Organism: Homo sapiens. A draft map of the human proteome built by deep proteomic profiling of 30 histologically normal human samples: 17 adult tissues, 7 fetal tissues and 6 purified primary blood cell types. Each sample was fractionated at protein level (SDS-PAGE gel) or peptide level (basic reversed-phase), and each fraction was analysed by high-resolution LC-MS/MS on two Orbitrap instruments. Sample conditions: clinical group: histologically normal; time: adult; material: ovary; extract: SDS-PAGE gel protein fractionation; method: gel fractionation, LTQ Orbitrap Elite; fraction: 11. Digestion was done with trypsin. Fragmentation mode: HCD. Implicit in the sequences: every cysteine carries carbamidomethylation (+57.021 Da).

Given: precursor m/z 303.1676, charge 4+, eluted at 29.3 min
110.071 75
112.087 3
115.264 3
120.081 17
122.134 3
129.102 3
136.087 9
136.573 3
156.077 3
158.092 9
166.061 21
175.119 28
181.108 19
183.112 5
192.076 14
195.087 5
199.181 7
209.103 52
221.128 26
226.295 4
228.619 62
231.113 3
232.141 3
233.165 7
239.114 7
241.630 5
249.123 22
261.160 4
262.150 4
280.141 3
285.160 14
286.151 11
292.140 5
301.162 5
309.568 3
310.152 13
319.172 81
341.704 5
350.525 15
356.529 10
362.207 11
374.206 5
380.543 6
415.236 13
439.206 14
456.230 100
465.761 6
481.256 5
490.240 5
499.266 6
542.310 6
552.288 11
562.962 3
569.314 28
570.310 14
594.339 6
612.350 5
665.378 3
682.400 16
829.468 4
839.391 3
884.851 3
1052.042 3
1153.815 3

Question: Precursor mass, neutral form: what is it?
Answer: In daltons, 1208.641, from (m/z − 1.00728) × 4.

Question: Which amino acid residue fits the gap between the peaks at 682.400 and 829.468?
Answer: The gap equals 147.068 and corresponds to phenylalanine (F), which has a residue mass of 147.068.

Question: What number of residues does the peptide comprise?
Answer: Length: 11 residues.

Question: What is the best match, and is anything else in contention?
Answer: AAHTFLIHGSR (0.99)

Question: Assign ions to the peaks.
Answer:
y1	175.119
y2	262.150
y3	319.172
y4	456.230
y4++	228.619
y5	569.314
y5++	285.160
y6	682.400
y6++	341.704
y7	829.468
y7++	415.236
y8++	465.761
y9+++	356.529
b3	280.141
y1-NH3	158.092
y3-H2O	301.162
y4-NH3	439.206
y5-NH3	552.288
y6-NH3	665.378
AH-CO internal	181.108
HG internal	195.087
AH internal	209.103
TF-CO internal	221.128
TF-H2O internal	231.113
FL-CO internal	233.165
HT internal	239.114
TF internal	249.123
FL internal	261.160
AHT-H2O internal	292.140
AHT internal	310.152
TFL internal	362.207
HTFL internal	499.266
imm(H)	110.071
imm(R-NH3)	112.087
imm(F)	120.081